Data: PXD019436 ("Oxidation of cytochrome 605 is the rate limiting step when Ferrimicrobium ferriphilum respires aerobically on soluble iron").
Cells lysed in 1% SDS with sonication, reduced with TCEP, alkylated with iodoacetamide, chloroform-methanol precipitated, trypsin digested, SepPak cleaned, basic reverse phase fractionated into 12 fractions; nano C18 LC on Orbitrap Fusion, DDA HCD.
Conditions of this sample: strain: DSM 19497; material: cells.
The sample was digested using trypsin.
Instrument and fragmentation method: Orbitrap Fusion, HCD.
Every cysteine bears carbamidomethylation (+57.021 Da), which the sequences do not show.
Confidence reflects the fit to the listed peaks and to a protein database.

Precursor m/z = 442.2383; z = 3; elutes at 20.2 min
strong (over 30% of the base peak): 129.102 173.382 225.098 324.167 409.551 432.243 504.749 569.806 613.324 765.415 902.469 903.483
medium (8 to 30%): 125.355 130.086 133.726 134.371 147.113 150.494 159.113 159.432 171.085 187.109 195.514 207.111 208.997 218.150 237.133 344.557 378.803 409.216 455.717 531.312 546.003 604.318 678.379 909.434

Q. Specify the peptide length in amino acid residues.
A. It has 12 residues.

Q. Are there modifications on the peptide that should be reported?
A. No, none to report.

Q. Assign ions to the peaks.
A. 129.10 (y1-H2O), 130.09 (y1-NH3), 147.11 (y1), 159.11 (y3 2+), 187.11 (b2), 218.15 (y2), 225.10 (int(SH)), 237.13 (int(HV)), 324.17 (b3), 409.22 (y11 3+), 432.24 (y4), 504.75 (b9 2+), 531.31 (y5), 569.81 (y10 2+), 604.32 (y11-H2O 2+), 613.32 (y11 2+), 678.38 (y6), 765.42 (y7), 902.47 (y8)

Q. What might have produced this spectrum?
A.
1. VSHVHSFVDVAK, almost certain